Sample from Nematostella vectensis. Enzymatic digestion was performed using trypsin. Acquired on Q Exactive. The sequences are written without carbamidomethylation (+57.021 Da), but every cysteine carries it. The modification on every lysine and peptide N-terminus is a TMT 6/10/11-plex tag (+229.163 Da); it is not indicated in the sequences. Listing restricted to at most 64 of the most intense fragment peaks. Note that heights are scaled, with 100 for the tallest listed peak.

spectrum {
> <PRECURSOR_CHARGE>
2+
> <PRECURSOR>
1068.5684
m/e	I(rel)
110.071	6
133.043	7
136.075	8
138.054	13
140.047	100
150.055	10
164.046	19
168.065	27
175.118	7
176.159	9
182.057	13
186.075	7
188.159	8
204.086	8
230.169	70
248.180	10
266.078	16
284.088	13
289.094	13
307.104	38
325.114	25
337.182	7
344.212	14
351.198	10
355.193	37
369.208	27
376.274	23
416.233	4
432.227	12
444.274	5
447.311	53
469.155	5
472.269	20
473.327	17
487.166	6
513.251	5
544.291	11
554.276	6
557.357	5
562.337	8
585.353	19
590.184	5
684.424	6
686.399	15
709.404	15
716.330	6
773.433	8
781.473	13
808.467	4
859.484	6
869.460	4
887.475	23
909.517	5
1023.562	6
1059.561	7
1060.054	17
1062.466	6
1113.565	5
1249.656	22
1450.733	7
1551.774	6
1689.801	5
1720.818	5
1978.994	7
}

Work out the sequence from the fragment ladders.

Since the precursor at m/z 1068.5684 has charge 2+, its neutral mass is 2135.122 Da.

With water plus a proton (19.018) as the starting point, the y ladder from the C-terminus reads:
y1 376.274: +357.256 = K(+229.16)
y2 447.311: +71.037 = A
y3 562.337: +115.026 = D
y4 709.404: +147.067 = F
y5 808.467: +99.063 = V
y6 909.517: +101.050 = T
y7 1023.562: +114.045 = N
y9 1249.656: +226.094 = possibly E + P
Whole peptide (MH+) minus the last y ion: 886.47 = a gap that this step does not resolve

b ladder, starting at 1.007 for a proton, read from the N-terminus:
b1 344.212: +343.205 = N with the terminal +229.16
b2 472.269: +128.057 = Q
b? 1689.801: +1217.532 = a gap that this step does not resolve
Mass difference, last b ion to MH+ minus H2O: 428.32 = a gap that this step does not resolve

The complement of y 1249.656 lies 415.21 from b 472.269: a gap that this step does not resolve

That gives NQ[415.21][226.094]NTVFDAK; these steps do not settle the rest.

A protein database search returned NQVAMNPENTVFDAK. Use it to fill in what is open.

- VAMN: calculated 415.189, observed 415.21
- PE: calculated 226.095, observed 226.094
Peptide mass: 2135.109 Da (calculated).

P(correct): 0.90
Peak identities: 376.274 y1, 447.311 y2, 562.337 y3, 709.404 y4, 808.467 y5, 909.517 y6, 1023.562 y7, 1249.656 y9, 344.212 b1, 472.269 b2, 1689.801 b13, 444.274 a2, 1059.561 p-18^2, 230.169 cleaved tag, 1060.054 p-18^2 13C